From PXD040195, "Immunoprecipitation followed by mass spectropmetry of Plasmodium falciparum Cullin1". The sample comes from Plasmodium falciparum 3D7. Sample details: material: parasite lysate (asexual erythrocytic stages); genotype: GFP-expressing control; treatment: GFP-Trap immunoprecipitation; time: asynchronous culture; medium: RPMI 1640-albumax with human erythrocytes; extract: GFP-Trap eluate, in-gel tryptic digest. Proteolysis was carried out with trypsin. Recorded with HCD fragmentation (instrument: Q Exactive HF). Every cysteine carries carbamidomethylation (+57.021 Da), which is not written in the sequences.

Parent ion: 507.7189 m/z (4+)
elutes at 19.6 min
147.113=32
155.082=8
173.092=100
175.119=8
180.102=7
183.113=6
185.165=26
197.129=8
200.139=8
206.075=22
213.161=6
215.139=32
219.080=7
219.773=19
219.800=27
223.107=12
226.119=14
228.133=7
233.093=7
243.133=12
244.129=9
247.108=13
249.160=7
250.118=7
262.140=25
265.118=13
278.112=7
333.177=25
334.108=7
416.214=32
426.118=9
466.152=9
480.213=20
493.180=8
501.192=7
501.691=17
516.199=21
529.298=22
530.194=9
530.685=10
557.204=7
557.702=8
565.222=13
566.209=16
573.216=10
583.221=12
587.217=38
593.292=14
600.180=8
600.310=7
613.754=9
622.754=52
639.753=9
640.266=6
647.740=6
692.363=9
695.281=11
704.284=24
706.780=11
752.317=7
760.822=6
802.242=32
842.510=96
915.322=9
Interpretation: LEYNYNSHNVYIM[Oxidation]ADK plus a calcium ion in place of two protons (+37.947 Da), site not determined
Estimated probability: 0.40
Identified fragments:
147.113 y1
262.140 y2
333.177 y3
480.213 y4
593.292 y5
530.194 b8(2+)
587.217 b9(2+)
244.129 y2-H2O
416.214 y4-CH4SO
529.298 y5-CH4SO
692.363 y6-CH4SO